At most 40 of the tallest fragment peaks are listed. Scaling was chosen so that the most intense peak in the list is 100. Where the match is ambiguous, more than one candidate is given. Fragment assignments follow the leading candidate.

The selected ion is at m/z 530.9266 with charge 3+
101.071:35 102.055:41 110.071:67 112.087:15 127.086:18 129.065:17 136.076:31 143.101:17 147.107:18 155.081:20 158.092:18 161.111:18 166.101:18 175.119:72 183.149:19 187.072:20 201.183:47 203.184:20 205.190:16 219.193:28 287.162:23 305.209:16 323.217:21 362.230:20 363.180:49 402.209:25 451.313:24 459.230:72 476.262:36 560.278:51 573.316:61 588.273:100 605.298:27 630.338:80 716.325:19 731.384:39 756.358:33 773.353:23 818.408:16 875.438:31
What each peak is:
588.273	b6
630.338	y6
459.230	b5
175.119	y1
573.316	y5
560.278	a6
363.180	y3
102.055	immonium E
731.384	y7
476.262	y4
101.071	immonium Q
875.438	y9
402.209	b4
287.162	y5 2+
773.353	b8
155.081	internal GP
187.072	internal GE
716.325	b7
158.092	y1-NH3
127.086	internal GP-CO
112.087	immonium R-NH3
Suggested sequence: RGSTGEQGSTGPLGMR (prob. 99%)
Elemental formula: C62H107N23O24S; Calculated mass: 1589.7580 Da; Precursor mass error: -0.0 ppm; Share of listed intensity explained: 64%; Backbone bonds with an ion: 11 of 15; Protein's organism: Ctenopharyngodon idella; Neutral mass: 1589.758 Da; Order not shown by the fragments: R1-T4, G14-M15

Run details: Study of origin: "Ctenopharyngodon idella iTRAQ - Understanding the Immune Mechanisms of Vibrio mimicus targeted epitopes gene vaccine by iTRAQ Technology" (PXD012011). The sample was obtained from Ctenopharyngodon idella. Protein extraction, trypsin digestion, iTRAQ 8-plex labelling (119, 121), strong cation exchange fractionation into 12 fractions, C18 desalting, nano-LC-MS/MS. The protease used was trypsin. Run on Q Exactive.